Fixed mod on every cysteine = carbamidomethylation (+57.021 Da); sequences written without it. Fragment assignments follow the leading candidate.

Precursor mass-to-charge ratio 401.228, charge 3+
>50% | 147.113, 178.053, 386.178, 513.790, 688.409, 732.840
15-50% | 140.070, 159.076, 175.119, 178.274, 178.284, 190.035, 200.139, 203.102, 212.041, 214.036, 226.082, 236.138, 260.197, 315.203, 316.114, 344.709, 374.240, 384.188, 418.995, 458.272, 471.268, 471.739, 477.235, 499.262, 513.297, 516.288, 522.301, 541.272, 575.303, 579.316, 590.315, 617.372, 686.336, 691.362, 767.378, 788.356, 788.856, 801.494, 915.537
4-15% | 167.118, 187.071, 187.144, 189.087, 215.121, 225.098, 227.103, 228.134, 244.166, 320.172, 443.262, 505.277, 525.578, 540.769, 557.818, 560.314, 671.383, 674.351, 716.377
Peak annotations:
147.113	y1
159.076	b2
260.197	y2
344.709	y6++
374.240	y3
458.272	y8++
471.268	internal SRNL
471.739	b9++
513.297	y9-H2O++
513.790	y9-NH3++
522.301	y9++
557.818	y10++
617.372	y5
671.383	y6-NH3
688.409	y6
801.494	y7
915.537	y8
Best hit: SAQNLASRNLK
Assignment confidence: 0.99
Calculated mass: 1200.6575 Da | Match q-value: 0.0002 | Precursor neutral mass: 1200.662 Da

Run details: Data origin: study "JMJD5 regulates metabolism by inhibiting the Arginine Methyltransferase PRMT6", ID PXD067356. The study's record names Homo sapiens and Mus musculus. Sample details: genotype: JMJD5 wild type. The digesting enzyme was trypsin. Which instrument and fragmentation? Orbitrap Fusion Lumos and HCD.